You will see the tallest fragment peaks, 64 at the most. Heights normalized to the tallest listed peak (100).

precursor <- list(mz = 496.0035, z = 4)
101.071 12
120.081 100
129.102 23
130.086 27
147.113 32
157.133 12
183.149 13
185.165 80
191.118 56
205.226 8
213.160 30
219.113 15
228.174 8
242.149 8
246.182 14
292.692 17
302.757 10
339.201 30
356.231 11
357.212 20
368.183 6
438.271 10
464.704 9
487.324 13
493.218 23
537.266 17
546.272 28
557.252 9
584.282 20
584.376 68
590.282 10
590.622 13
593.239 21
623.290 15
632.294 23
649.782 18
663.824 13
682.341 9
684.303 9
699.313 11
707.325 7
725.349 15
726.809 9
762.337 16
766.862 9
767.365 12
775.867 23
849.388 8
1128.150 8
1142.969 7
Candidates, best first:
  VLAFTSVGDGPLSDPIQVK + a calcium ion in place of two protons (+37.947 Da) (site open)	40%
Observed mass: 1979.985 Da
Identified fragments: 101.071 Imm-Q; 120.081 Imm-F; 129.102 y1-18; 130.086 y1-17; 147.113 y1; 185.165 a2; 191.118 internal AF-28; 213.160 b2; 219.113 internal AF; 242.149 internal IQ; 246.182 y2; 292.692 y5(2+); 339.201 internal PIQ; 356.231 y3-18; 357.212 y3-17; 438.271 internal PIQV; 487.324 y4; 584.376 y5; 623.290 y12-18(2+); 632.294 y12(2+); 725.349 y14(2+); 766.862 y15-18(2+); 767.365 y15-17(2+); 775.867 y15(2+)

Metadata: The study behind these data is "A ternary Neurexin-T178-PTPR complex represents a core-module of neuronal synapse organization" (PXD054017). Organisms in this study: Mus musculus and Rattus norvegicus. Experimental condition: genotype: T178B knockdown (shRNA); treatment: affinity purification with anti-PTPRS; method: Q Exactive HF-X, HCD top25. Proteins were subjected to digestion with trypsin.